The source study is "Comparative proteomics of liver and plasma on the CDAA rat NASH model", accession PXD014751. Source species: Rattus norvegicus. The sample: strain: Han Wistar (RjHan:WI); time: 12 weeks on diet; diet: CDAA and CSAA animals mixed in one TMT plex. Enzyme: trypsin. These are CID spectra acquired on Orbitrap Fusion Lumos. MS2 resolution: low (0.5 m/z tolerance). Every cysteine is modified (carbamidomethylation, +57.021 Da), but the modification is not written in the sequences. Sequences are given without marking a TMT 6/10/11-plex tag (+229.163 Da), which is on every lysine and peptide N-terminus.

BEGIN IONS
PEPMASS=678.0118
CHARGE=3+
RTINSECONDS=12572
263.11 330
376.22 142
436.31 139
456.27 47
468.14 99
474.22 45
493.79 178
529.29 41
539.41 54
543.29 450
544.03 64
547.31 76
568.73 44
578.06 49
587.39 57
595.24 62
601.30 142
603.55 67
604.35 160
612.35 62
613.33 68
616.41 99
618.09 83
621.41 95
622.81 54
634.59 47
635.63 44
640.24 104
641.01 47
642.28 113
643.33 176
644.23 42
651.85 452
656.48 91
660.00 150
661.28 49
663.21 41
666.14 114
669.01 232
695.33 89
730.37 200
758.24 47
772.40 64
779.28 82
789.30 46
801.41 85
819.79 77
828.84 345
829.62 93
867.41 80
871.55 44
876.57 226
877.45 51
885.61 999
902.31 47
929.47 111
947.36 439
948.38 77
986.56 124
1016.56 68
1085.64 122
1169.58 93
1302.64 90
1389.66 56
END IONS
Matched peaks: 263.11 is y2, 376.22 is y3, 543.29 is b10-H2O++, 601.30 is b4, 616.41 is b11++, 643.33 is y6, 644.23 is y6 iso1, 651.85 is b12++, 695.33 is b13++, 730.37 is y7, 772.40 is b15++, 801.41 is y8, 828.84 is b16++, 876.57 is b17-H2O++, 885.61 is b17++, 929.47 is b8 or y9, 1302.64 is b12, 1389.66 is b13
Proposed peptides: {"AGDQPGSSSSQASPGLLPF": "high, 90%"}
Formula: C85[13C]4H139N22[15N]O31
Matched intensity: 50%
Protein: WD repeat-containing protein 81 (Wdr81, D4A929)
Protein positions: 668-686
Protein's organism: Rattus norvegicus